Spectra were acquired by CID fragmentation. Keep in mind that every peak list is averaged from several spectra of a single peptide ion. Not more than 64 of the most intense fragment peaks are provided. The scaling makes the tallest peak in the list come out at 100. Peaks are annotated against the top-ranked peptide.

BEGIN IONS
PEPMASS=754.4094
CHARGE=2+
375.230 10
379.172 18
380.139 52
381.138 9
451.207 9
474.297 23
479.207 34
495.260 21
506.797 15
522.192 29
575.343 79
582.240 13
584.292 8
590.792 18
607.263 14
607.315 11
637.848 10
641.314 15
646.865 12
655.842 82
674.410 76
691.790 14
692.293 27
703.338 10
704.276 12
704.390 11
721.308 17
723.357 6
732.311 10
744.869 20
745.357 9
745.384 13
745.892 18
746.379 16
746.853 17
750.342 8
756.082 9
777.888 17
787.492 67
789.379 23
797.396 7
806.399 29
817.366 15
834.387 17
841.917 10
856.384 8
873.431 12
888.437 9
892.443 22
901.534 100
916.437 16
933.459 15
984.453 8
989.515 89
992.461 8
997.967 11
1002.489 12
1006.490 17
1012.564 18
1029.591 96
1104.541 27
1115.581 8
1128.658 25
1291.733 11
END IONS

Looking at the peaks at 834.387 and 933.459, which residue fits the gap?
Taking the difference yields 99.072, in agreement with valine (V), residue mass 99.068.

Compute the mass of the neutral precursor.
1506.804 Da = 2 × (m/z − 1.00728).

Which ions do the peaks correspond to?
y3 375.230; y4 474.297; y5 575.343; y6 674.410; y7 787.492; y8 901.534; y9 1029.591; y10 1128.658; b3 380.139; b4 479.207; b5 607.263; b6 721.308; b7 834.387; b8 933.459; y9-NH3 1012.564; y11-NH3++ 637.848; b6-NH3 704.276; b7-NH3 817.366; a4 451.207; a7 806.399; prec-NH3++ 745.892; b3 M+1 381.138

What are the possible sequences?
SEYVQNLVTVTVR
Assignment confidence: 99%

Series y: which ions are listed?
y3, y4, y5, y6, y7, y8, y9 and y10.

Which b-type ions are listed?
b3, b4, b5, b6, b7 and b8.

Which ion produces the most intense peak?
m/z 901.534 is identified as y8, representing the last 8 residues (NLVTVTVR), charge 1+.